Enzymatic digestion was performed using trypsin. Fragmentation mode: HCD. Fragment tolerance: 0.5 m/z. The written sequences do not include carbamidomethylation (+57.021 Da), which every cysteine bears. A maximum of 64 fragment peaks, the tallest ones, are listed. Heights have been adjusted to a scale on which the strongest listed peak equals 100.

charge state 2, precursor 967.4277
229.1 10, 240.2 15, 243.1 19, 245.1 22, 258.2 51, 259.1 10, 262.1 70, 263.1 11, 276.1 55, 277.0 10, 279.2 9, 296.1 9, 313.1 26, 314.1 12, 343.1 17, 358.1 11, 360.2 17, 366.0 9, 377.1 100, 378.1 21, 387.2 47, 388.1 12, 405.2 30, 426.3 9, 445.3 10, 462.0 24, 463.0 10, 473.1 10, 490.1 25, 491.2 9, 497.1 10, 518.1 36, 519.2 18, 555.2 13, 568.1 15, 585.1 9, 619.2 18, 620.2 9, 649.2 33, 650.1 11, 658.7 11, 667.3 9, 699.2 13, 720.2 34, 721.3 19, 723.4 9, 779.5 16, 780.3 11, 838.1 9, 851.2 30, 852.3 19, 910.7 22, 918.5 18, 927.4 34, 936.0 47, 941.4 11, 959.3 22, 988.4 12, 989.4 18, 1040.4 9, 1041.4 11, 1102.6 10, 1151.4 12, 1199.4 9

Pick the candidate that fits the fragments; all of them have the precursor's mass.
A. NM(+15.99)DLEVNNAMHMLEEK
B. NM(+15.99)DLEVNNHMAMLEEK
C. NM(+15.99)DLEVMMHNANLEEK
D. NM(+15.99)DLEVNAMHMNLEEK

Answer: B

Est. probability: 0.99
Peak identities: b2-NH3 (245.1), b2 (262.1), y2 (276.1), b3 (377.1), b3 isotope (378.1), y3 (405.2), a4 (462.0), b4-NH3 (473.1), b4 (490.1), b4 isotope (491.2), y4 (518.1), b5 (619.2), b5 isotope (620.2), y5 (649.2), y5 isotope (650.1), y6 (720.2), y6 isotope (721.3), y13++ (779.5), y7 (851.2), y7 isotope (852.3), y8 (988.4), y9 (1102.6), y10-NH3 (1199.4)